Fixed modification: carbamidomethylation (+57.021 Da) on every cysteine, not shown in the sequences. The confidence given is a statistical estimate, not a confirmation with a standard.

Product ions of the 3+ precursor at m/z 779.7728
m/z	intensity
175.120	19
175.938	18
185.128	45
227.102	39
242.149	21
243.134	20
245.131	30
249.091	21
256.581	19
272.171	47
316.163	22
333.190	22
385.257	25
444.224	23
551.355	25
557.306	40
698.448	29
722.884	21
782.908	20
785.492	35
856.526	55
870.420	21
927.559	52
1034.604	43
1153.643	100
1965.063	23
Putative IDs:
#1 LALPFAQLGLCPEAASSLLLPR	90%
Modified residues: only the fixed ones; Elemental formula: C107H177N27O29S; Calculated mass: 2336.2926 Da; Error: +1.7 ppm; Cleavages seen: 9 of 21; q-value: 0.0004; Taxon: Cupriavidus metallidurans; Measured neutral mass: 2336.297 Da; Order not fixed by the main ion series: L1-A2, L3-C11, P12-E13, S17-L19
Identified fragments:
- 175.120: y1
- 272.171: y2
- 385.257: y3
- 698.448: y6
- 785.492: y7
- 856.526: y8
- 927.559: y9
- 1153.643: y11
- 185.128: b2
- 227.102: internal-PE
- 242.149: internal-QL
- 316.163: internal-PFA
- 444.224: internal-PFAQ
- 557.306: internal-PFAQL

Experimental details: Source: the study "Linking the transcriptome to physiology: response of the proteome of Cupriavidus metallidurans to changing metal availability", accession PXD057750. The sample was sourced from Cupriavidus metallidurans CH34. The sample: medium: Tris-buffered mineral salt medium with sodium gluconate. Protein cleavage by trypsin. Acquired on Orbitrap Exploris 480 with HCD.